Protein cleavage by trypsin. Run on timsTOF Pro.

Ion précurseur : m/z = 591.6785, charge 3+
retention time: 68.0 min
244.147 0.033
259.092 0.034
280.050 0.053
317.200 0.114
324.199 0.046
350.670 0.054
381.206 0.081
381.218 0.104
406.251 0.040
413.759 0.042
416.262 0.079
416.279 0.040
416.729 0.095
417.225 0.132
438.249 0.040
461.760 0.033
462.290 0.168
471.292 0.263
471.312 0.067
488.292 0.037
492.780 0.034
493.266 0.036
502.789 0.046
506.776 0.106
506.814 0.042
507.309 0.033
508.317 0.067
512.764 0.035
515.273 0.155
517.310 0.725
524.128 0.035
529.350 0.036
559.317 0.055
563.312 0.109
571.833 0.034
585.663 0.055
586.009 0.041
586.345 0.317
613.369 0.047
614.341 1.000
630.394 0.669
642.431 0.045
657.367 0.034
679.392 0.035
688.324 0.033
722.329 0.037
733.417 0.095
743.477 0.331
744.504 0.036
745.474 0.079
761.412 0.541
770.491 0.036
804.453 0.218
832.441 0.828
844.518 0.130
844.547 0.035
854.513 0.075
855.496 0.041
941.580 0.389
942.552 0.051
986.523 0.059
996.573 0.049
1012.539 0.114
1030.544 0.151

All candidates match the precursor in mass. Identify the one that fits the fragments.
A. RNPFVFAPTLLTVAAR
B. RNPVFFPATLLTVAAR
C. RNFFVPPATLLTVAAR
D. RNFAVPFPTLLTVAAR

A: RNPFVFAPTLLTVAAR. Looking at matched b and y ions, we get 16 for A, 11 for B, 10 for C and 11 for D.

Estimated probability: 99%
Matched peaks:
* 381.206 = b6^2+
* 413.759 = y8-18^2+
* 416.262 = y4
* 416.729 = b7^2+
* 462.290 = y9-18^2+
* 471.292 = y9^2+
* 506.776 = b9-18^2+
* 506.814 = y10^2+
* 515.273 = b4
* 517.310 = y5
* 563.312 = b10-18^2+
* 571.833 = y11-17^2+
* 586.009 = precursor-17^3+
* 586.345 = a5
* 613.369 = y6-17
* 614.341 = b5
* 630.394 = y6
* 679.392 = b12^2+
* 733.417 = a6
* 743.477 = y7
* 761.412 = b6
* 804.453 = a7
* 832.441 = b7
* 844.518 = y8
* 941.580 = y9
* 1012.539 = b9-18
* 1030.544 = b9